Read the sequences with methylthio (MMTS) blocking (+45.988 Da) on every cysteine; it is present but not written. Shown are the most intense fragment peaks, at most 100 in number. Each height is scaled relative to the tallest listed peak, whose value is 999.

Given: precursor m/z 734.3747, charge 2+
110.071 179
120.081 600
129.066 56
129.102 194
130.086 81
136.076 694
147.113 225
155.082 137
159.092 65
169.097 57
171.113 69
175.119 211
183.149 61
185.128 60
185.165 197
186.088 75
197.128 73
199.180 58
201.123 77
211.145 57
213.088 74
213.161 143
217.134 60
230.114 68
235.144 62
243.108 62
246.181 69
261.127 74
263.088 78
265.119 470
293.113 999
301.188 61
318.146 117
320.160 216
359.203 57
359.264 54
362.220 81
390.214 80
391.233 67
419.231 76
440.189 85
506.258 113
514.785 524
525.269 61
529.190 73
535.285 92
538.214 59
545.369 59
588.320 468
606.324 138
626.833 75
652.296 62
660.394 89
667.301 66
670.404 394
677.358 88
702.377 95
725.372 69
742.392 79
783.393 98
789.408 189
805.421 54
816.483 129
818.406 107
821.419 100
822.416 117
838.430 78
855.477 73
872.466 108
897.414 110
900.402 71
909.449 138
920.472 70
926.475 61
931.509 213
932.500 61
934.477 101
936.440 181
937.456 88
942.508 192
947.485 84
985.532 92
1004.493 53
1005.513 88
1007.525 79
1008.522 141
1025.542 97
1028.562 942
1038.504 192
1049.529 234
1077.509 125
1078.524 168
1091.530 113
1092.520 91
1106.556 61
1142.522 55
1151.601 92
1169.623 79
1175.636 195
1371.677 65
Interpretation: YEFPDGVDSVIVK
Reliability: near certain, 99%
Modifications: none
Formula: C68H102N14O22
Share of listed intensity explained: 45%
Organism: Rattus norvegicus
Residues the ladder does not order: Y1-E2, G6-V7, S9-V10
Matched peaks:
147.113	y1
246.181	y2
359.264	y3
545.369	y5
660.394	y6
816.483	y8
931.509	y9
1028.562	y10
514.785	y10^2+
1175.636	y11
588.320	y11^2+
293.113	b2
129.102	y1-H2O
130.086	y1-NH3
265.119	a2
725.372	precursor-H2O^2+
185.165	internal VI-CO
213.088	internal PD
213.161	internal VI
120.081	imm. F
136.076	imm. Y

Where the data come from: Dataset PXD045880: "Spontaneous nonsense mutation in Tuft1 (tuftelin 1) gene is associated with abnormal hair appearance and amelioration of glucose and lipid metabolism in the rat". Species: Rattus norvegicus. Sample conditions: strain: BXH6 recombinant inbred; material: liver; genotype: wild type. Proteolysis was carried out with trypsin. Instrument used: Orbitrap Exploris 480. Fragmentation used: HCD.